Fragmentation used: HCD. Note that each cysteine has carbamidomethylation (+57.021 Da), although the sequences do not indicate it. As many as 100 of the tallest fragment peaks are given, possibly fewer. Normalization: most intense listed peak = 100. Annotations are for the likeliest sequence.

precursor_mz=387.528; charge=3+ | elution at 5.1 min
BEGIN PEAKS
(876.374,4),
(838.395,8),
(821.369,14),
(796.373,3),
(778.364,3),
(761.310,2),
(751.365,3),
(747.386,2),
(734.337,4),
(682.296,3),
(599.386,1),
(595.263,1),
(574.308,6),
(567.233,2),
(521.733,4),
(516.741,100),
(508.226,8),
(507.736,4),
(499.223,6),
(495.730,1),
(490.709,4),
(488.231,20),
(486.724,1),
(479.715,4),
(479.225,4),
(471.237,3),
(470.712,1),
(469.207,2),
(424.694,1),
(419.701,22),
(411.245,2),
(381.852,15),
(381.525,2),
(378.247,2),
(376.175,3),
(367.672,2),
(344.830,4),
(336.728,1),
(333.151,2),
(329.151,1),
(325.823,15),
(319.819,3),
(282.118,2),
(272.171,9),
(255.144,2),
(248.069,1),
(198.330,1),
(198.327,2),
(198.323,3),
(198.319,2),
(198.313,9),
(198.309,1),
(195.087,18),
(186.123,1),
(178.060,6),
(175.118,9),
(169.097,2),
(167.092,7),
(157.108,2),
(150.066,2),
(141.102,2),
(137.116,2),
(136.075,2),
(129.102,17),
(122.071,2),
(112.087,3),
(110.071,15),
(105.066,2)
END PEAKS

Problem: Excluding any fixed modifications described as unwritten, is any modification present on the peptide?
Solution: No, none.

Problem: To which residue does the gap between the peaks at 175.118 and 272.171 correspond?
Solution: A difference of 97.053 is observed; it matches proline (P), residue mass 97.053.

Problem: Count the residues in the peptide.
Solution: 9 residues long.

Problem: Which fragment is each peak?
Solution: 175.118 = y1, 272.171 = y2, 751.365 = y5, 838.395 = y6, 419.701 = y6²⁺, 488.231 = y7²⁺, 325.823 = y7³⁺, 516.741 = y8²⁺, 344.830 = y8³⁺, 186.123 = b2, 157.108 = y1-H2O, 255.144 = y2-NH3, 411.245 = y3-NH3, 574.308 = y4-NH3, 734.337 = y5-NH3, 367.672 = y5-NH3²⁺, 821.369 = y6-NH3, 479.225 = y7-H2O²⁺, 479.715 = y7-NH3²⁺, 507.736 = y8-H2O²⁺, 508.226 = y8-NH3²⁺, 169.097 = b2-NH3, 381.525 = prec-H2O³⁺, 381.852 = prec-NH3³⁺, 167.092 = int(GH-CO), 195.087 = int(GH), 248.069 = int(SC), 282.118 = int(GHS), 567.233 = int(SCYR), 110.071 = imm(H), 112.087 = imm(R-NH3), 136.075 = imm(Y)

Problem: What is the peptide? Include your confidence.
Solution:
* KGHSCYRPR - 0.99